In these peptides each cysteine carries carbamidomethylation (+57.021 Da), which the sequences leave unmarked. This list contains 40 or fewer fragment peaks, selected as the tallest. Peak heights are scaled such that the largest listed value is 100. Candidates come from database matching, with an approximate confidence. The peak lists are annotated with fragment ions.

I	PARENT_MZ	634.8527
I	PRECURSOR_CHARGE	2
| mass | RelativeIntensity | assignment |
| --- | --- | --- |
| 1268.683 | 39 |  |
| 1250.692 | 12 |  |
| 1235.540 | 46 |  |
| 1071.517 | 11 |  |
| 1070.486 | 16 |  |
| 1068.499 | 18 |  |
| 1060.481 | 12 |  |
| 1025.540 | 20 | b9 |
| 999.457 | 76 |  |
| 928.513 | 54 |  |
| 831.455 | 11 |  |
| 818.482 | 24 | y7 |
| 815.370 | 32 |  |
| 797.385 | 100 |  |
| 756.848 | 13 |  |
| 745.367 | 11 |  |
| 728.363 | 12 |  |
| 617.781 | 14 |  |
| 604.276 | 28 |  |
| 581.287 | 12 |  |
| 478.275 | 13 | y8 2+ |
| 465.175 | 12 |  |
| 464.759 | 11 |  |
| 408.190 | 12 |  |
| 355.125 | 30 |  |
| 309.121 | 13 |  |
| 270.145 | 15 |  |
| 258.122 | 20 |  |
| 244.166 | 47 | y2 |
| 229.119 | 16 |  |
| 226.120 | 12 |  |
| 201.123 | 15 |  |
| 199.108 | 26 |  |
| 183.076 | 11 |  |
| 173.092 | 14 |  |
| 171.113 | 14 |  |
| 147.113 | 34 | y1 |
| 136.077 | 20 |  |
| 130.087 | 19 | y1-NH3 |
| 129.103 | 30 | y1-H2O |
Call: ELAHFLSNLPK
ID confidence: 90%
Other possibilities: none in contention
Mods: none
Formula: C59H93N15O16
Calculated mass: 1267.6925 Da
Error: -1.3 ppm
Cleavages seen: 4 of 10
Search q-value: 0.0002
Taxon: Trichoplusia ni
Neutral mass: 1267.691 Da
Residues the ladder does not order: E1-A3, F5-L9

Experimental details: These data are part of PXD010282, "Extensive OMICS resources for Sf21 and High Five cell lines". Species listed for the study: Spodoptera frugiperda and Trichoplusia ni. Sample conditions: strain: High Five; material: cells; extract: tryptic peptides, high pH reversed-phase prefractionated; method: MaxQuant Andromeda peak list, HCD FTMS. Proteins were cut into peptides with trypsin. The software merged each recognised isotope cluster into one peak at charge 1.